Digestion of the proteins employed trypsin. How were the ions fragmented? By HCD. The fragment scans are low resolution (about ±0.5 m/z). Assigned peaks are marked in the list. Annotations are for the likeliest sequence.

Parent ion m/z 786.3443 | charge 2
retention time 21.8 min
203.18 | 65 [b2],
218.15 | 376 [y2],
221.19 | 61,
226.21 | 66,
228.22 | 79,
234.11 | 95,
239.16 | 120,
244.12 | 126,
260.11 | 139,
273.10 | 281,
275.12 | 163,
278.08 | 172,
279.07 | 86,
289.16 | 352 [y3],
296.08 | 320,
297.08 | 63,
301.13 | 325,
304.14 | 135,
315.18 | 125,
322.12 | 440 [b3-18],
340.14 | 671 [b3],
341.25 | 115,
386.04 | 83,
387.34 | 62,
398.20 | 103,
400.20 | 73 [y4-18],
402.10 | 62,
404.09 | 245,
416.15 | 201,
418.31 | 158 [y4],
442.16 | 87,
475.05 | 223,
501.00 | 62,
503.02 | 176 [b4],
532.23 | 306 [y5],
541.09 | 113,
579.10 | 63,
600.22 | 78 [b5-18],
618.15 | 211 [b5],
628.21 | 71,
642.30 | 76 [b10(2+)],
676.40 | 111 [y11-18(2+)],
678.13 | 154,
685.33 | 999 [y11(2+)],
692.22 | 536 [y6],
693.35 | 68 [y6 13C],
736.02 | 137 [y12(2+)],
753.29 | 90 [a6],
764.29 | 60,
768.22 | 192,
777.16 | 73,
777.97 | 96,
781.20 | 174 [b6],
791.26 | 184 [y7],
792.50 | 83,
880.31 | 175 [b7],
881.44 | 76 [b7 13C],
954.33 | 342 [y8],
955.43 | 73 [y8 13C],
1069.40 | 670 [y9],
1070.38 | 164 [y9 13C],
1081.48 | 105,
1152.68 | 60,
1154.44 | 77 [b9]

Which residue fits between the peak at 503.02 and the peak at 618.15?
The step is 115.13; aspartate (D) has residue mass 115.03 and matches it.

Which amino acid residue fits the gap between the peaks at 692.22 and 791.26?
That is a gap of 99.04, so it matches valine (V) (residue mass 99.07).

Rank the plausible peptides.
TTHYDYVC(+57.02)NEAAK - high